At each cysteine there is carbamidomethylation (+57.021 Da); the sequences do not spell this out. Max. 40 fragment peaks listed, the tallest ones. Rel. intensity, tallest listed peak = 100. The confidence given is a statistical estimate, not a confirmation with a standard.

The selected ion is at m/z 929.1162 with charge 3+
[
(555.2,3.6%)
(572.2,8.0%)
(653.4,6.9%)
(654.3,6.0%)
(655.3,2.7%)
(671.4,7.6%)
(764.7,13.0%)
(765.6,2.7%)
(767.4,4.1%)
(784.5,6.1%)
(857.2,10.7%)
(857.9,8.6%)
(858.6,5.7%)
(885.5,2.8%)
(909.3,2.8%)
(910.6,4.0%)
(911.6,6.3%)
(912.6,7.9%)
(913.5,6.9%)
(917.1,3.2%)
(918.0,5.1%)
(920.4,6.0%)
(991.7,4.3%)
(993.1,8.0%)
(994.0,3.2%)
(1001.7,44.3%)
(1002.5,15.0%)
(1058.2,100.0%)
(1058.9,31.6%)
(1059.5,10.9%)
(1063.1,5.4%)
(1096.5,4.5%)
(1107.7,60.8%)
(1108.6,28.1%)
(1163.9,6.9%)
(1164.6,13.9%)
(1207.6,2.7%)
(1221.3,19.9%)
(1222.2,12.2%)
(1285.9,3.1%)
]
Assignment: DTGANLVICQWGFDDEANHLLLQR (probable, 90%)
Modifications: only the fixed ones | Precursor error: -0.8 ppm | Matched intensity: 56%
Fragment assignments:
[
(555.2,3.6%) "b6-NH3"
(572.2,8.0%) "unassigned"
(653.4,6.9%) "b7-H2O"
(654.3,6.0%) "unassigned"
(655.3,2.7%) "unassigned"
(671.4,7.6%) "b7"
(764.7,13.0%) "y13^2"
(765.6,2.7%) "unassigned"
(767.4,4.1%) "b8-NH3"
(784.5,6.1%) "b8"
(857.2,10.7%) "unassigned"
(857.9,8.6%) "y14^2"
(858.6,5.7%) "unassigned"
(885.5,2.8%) "unassigned"
(909.3,2.8%) "unassigned"
(910.6,4.0%) "unassigned"
(911.6,6.3%) "b16^2"
(912.6,7.9%) "unassigned"
(913.5,6.9%) "unassigned"
(917.1,3.2%) "unassigned"
(918.0,5.1%) "unassigned"
(920.4,6.0%) "unassigned"
(991.7,4.3%) "unassigned"
(993.1,8.0%) "unassigned"
(994.0,3.2%) "unassigned"
(1001.7,44.3%) "y16^2"
(1002.5,15.0%) "unassigned"
(1058.2,100.0%) "y17^2"
(1058.9,31.6%) "unassigned"
(1059.5,10.9%) "unassigned"
(1063.1,5.4%) "unassigned"
(1096.5,4.5%) "unassigned"
(1107.7,60.8%) "y18^2"
(1108.6,28.1%) "unassigned"
(1163.9,6.9%) "unassigned"
(1164.6,13.9%) "unassigned"
(1207.6,2.7%) "unassigned"
(1221.3,19.9%) "y20^2"
(1222.2,12.2%) "unassigned"
(1285.9,3.1%) "unassigned"
]

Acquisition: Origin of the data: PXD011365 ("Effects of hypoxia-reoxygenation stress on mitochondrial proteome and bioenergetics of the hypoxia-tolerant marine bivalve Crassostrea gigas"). The origin of the sample is Magallana gigas. The sample: material: gill mitochondria; extract: phosphoprotein-enriched mitochondrial proteins. Digestion enzyme: trypsin. Expect fragment mass errors of up to 0.5 m/z.